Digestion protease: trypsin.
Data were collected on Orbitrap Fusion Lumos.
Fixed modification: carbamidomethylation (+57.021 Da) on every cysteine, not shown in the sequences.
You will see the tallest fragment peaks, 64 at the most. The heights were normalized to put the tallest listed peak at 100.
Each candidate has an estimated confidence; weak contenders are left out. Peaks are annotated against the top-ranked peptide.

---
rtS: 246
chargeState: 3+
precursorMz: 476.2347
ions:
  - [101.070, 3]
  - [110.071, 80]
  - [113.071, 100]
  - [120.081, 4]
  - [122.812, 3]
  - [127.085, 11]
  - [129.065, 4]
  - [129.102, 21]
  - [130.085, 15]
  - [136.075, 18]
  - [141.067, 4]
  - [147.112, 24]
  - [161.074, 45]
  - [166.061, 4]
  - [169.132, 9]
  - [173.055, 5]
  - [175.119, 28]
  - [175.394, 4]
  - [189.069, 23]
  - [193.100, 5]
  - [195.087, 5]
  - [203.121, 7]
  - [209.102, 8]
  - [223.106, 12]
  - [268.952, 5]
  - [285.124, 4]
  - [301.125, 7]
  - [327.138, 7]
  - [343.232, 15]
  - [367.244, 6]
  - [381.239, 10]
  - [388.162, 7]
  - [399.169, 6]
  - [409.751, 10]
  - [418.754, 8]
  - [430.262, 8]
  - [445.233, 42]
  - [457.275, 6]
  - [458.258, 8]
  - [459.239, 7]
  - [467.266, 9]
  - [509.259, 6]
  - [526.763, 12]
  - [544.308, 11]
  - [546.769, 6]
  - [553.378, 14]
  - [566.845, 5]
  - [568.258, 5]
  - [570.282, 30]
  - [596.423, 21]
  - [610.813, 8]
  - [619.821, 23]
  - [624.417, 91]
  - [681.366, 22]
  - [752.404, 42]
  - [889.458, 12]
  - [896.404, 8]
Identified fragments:
y1 +K	147.112
y3 +PV	343.232
y4 +S	430.262
y5 +N	544.308
y6 +H	681.366
y7 +A	752.404
y8 +H	889.458
y8^2	445.233
y9^2 +Y	526.763
y10^2 +S	570.282
y11^2 +V	619.821
b2 +GM	189.069
y1-H2O	129.102
y1-NH3	130.085
y11-H2O^2	610.813
a2	161.074
int(HA)	209.102
int(SYH)	388.162
imm. H	110.071
imm. Y	136.075
Sequence: GMVSYHAHNSPVK
ID confidence: high
Mods: none
Monoisotopic mass: 1425.6823 Da
Explained intensity: 50%
Bonds covered: 10 of 12
Stretches of unproven order: G1-M2, P11-V12